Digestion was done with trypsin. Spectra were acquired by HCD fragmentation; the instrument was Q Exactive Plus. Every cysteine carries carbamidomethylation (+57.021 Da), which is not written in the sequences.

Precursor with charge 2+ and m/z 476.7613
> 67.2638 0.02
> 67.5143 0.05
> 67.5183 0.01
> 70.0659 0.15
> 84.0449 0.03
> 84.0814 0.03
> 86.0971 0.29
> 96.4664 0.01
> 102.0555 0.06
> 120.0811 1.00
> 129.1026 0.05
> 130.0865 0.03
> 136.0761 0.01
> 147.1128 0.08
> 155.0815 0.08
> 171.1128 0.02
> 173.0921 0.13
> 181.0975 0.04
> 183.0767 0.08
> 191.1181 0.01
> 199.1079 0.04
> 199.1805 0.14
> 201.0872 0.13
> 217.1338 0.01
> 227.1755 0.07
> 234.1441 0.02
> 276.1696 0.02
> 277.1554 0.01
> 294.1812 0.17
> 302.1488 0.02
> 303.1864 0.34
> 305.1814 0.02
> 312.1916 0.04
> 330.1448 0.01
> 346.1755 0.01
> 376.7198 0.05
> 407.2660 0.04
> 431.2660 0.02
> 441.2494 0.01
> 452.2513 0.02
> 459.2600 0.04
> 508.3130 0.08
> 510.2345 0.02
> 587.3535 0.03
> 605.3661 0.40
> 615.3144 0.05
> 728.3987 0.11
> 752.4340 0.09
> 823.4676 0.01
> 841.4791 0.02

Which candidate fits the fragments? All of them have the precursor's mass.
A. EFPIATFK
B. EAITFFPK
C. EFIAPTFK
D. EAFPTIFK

Final answer: D, EAFPTIFK. Matched b and y ion counts: 3 for A, 5 for B, 3 for C and 10 for D.

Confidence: very high
Peak identities: F immonium = 120.0811, y5 = 605.3661, y5 2+ = 303.1864, L/I immonium = 86.0971, y2 = 294.1812, P immonium = 70.0659, a2 = 173.0921, b2 = 201.0872, y6 = 752.4340, b2-H2O = 183.0767, y4 = 508.3130, y1 = 147.1128, a1 = 102.0555, y6 2+ = 376.7198, y1-H2O = 129.1026, internal PTI = 312.1916, y3 = 407.2660, internal PT = 199.1079, internal FPTI = 459.2600, internal PT-H2O = 181.0975, E-H2O immonium = 84.0449, y5-H2O = 587.3535, y1-NH3 = 130.0865, K-NH3 immonium = 84.0814, internal PT-CO = 171.1128, y2-H2O = 276.1696, b3-H2O = 330.1448, y2-NH3 = 277.1554, internal FPT = 346.1755, y7 = 823.4676